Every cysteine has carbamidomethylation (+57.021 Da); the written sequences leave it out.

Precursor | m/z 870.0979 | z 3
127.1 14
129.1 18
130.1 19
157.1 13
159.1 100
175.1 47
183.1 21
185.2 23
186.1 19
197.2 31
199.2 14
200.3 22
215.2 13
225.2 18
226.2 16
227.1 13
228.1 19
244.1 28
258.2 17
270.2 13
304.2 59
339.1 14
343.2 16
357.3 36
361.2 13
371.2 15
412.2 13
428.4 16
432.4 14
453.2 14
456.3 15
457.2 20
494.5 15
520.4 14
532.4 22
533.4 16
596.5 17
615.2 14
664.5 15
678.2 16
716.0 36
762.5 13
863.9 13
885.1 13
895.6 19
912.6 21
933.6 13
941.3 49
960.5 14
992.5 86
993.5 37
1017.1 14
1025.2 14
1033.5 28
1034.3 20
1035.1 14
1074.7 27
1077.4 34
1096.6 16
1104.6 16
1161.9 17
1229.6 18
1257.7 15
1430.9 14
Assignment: LGVWSGQGPQLDLHQPTFDLDER
How sure: 99%
Alternatives: none
Modified residues: none; Monoisotopic mass: 2607.2718 Da; Precursor mass error: +0.0 ppm; Explained intensity: 39%; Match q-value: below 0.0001; Residues whose order the peaks leave open: L1-V3, G6-Q7, Q10-L13, H14-Q15, P16-D19, L20-D21
Marked peaks: 157.1 [y1-H2O], 159.1 [immonium W], 175.1 [y1], 270.2 [b3], 304.2 [y2], 456.3 [b4], 532.4 [y4], 863.9 [y14^2], 912.6 [y15^2], 941.3 [y16^2], 992.5 [y8], 993.5 [y8 M+1], 1033.5 [y18^2], 1077.4 [y19^2], 1257.7 [y10]

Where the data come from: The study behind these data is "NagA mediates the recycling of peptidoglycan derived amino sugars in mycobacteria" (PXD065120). The analysed material came from Mycolicibacterium smegmatis. The sample: material: whole cells; medium: Middlebrook 7H9; time: mid-exponential phase (OD600 0.8); genotype: nagA deletion mutant. The proteins underwent trypsin digestion. Instrument | Orbitrap Fusion. Fragment tolerance: 0.5 m/z.